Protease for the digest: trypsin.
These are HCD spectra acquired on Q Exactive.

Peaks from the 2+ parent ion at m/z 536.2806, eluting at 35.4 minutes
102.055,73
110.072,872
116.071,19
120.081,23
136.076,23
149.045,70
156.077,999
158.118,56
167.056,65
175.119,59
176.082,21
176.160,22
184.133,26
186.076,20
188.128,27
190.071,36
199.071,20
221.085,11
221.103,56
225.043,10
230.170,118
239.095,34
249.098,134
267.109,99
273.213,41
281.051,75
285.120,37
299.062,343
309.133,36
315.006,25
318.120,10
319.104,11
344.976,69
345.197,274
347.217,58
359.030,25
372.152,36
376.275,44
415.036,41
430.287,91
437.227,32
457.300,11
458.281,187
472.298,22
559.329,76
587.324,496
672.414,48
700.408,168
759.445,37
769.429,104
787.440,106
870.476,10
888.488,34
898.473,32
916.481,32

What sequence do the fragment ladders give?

The neutral mass of the precursor (m/z 536.2806, 2+) is 1070.547 Da.

y ions, from the C-terminus, starting at water plus a proton (19.018):
y1 156.077: +137.059 = H
y2 285.120: +129.043 = E
y3 372.152: +87.032 = S
End of the y ladder to MH+: 699.40 = residues left unassigned

With a proton (1.007) as the starting point, the b ladder from the N-terminus reads:
b1 345.197: +344.190 = D with the terminal +229.16
b2 458.281: +113.084 = L/I
b3 587.324: +129.043 = E
b4 700.408: +113.084 = L/I
b5 787.440: +87.032 = S
b6 916.481: +129.041 = E
Gap from the last b ion to MH+ - H2O: 137.06 = H

The spectrum is assigned to [TMT6plex]-DIELSEH, calculated mass 1070.545 Da. Caveat: nothing in these steps tells L from I.

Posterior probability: 98%
Interpreted peaks: 102.06: Imm-E; 110.07: Imm-H; 156.08: y1; 230.17: whole tag; 267.11: y2-H2O; 285.12: y2; 345.20: b1; 372.15: y3; 430.29: a2; 458.28: b2; 559.33: a3; 587.32: b3; 672.41: a4; 700.41: b4; 759.45: a5; 769.43: b5-H2O; 787.44: b5; 888.49: a6; 898.47: b6-H2O; 916.48: b6